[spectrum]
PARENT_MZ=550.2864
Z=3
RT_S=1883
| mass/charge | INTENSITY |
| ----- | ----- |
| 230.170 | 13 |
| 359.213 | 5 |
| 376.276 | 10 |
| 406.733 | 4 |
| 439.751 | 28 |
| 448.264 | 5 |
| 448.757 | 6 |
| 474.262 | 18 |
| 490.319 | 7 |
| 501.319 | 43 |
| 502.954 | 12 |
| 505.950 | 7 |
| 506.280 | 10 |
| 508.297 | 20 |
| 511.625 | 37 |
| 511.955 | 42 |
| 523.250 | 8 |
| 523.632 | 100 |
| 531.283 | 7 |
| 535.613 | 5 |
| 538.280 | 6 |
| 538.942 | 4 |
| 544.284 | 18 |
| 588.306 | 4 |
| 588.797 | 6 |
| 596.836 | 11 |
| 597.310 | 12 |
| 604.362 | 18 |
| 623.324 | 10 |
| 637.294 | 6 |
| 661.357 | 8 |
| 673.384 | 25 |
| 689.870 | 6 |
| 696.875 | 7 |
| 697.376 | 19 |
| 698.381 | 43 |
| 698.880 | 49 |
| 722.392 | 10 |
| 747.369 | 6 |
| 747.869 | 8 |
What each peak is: 376.276 -> y1 +K(+229.16), 490.319 -> y2 +N, 604.362 -> y3 +N, 359.213 -> b1 +(+229.16)-E, 623.324 -> b3 +YT, 722.392 -> b4 +V, 439.751 -> b5²⁺ +R, 523.250 -> b6²⁺ +S(+79.97), 637.294 -> b8²⁺ +NN, 673.384 -> y4-H3PO4, 596.836 -> y8-H3PO4²⁺, 474.262 -> b6-H3PO4²⁺, 531.283 -> b7-H3PO4²⁺, 588.306 -> b8-H3PO4²⁺, 544.284 -> precursor-H2O³⁺, 230.170 -> intact tag
Peptide matches:
  (+229.16)-EYTVRS(+79.97)NNK(+229.16) [confident]
Molecular formula: C62[13C]8H116N17[15N]2O24P; Theoretical neutral mass: 1647.8387 Da; Precursor error: -0.8 ppm; Share of listed intensity explained: 30%; Cleavages seen: 7 of 8; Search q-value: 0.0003; Source protein: Zinc finger protein, putative (PF3D7_1450400, Q8IKX2); Protein positions: 7-15; Stretches of unproven order: Y2-T3

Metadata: The sample comes from Plasmodium falciparum 3D7. Sample details: strain: 3D7 DiCre PP7-HA:loxP; material: schizonts (saponin-lysed parasite pellet); medium: RPMI 1640 with Albumax II in human erythrocytes; extract: SMOAC phosphopeptide enrichment, basic reversed-phase fractionation; tmt channels: vehicle (DMSO) vs rapamycin-induced PP7 disruption, 5 each; fraction: fraction 4. Digestion protease: trypsin. Instrument = Orbitrap Eclipse; fragmentation = CID.